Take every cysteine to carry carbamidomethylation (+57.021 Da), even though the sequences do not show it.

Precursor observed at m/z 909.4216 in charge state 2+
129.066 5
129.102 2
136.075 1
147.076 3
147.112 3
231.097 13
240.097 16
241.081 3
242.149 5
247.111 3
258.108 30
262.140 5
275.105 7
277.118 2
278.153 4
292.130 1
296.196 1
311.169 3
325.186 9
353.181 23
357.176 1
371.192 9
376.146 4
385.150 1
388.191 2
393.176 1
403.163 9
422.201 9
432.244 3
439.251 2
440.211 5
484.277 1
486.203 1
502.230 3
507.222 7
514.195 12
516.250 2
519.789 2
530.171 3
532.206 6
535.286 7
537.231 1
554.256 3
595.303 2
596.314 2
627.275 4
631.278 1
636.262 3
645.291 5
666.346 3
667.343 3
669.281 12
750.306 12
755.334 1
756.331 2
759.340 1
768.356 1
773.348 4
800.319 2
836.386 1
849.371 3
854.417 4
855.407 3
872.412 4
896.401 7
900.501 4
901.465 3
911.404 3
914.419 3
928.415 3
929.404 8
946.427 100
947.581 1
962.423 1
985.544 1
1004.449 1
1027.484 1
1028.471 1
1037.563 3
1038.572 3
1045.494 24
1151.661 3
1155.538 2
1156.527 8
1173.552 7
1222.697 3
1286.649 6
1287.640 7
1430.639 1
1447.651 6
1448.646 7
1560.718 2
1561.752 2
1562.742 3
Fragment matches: 147.112 y1 +K | 278.153 y2 +M | 393.176 y3 +D | 507.222 y4 +N | 636.262 y5 +E | 750.306 y6 +N | 849.371 y7 +V | 946.427 y8 +P | 1045.494 y9 +V | 1447.651 y12 +CLQ[Deamidated] | 258.108 b2 +EQ | 371.192 b3 +I | 773.348 b6 +CLQ[Deamidated] | 872.412 b7 +V | 129.102 y1-H2O | 928.415 y8-H2O | 929.404 y8-NH3 | 1027.484 y9-H2O | 1028.471 y9-NH3 | 1156.527 y10-H2O | 836.386 y14-NH3(2+) | 240.097 b2-H2O | 241.081 b2-NH3 | 353.181 b3-H2O | 514.195 b4-NH3 | 627.275 b5-NH3 | 755.334 b6-H2O | 242.149 int QI | 296.196 int VPV | 311.169 int PVN | 403.163 int CLQ[Deamidated] | 439.251 int LQ[Deamidated]VP | 440.211 int PVNE | 502.230 int CLQ[Deamidated]V | 516.250 int ICLQ[Deamidated] | 554.256 int PVNEN | 669.281 int PVNEND | 1448.646 y12+i
Sequences that fit:
1. EQICLQ[Deamidated]VPVNENDMK (90%)
2. EQ[Deamidated]ICLQVPVNENDMK (10%)
Too few site-determining ions to place the modification firmly.
Cleavages seen: 11 of 14; From protein: 5-formyltetrahydrofolate cyclo-ligase (MTHFS, P49914); Residues: 177-191; Order taken from the database: E1-Q2, C4-Q6

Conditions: The sample comes from Homo sapiens. The protease used was trypsin. Peptide fragmentation: HCD.